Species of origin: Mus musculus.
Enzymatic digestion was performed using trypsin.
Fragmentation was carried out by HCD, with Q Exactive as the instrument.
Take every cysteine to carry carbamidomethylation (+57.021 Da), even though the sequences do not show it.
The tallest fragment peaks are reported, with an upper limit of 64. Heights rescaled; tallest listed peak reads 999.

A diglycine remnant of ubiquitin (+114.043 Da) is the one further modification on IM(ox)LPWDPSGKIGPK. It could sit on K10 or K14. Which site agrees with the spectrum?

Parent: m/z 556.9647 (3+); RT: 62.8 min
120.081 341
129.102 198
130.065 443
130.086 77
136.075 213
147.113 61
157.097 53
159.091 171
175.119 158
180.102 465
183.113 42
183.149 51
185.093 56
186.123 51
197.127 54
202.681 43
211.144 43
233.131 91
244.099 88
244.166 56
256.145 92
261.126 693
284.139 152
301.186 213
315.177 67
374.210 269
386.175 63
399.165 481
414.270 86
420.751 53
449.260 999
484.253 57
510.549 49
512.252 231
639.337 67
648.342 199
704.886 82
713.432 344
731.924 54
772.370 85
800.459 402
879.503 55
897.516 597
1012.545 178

K10 carries the modification: IM(ox)LPWDPSGK(gg)IGPK. The observation of y1 at 147.113, y3 at 301.186 and y4 at 414.270 is consistent with K10 and inconsistent with K14.

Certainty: near certain
Annotation: {"y1-H2O": 129.102, "y1-NH3": 130.086, "y1": 147.113, "internal PS-CO": 157.097, "Imm-W": 159.091, "internal LP-CO": 183.149, "internal PS": 185.093, "b2-CH4SO": 197.127, "internal LP": 211.144, "a2": 233.131, "y2": 244.166, "internal PW-CO": 256.145, "b2": 261.126, "internal PW": 284.139, "y3": 301.186, "b3": 374.210, "internal PWD": 399.165, "y4": 414.270, "y8 2+": 449.260, "internal PSGK(gg)": 484.253, "internal LPWD": 512.252, "b5-H2O": 639.337, "y11 2+": 648.342, "y12 2+": 704.886, "y6": 713.432, "b6": 772.370, "y7": 800.459, "y8-H2O": 879.503, "y8": 897.516, "y9": 1012.545}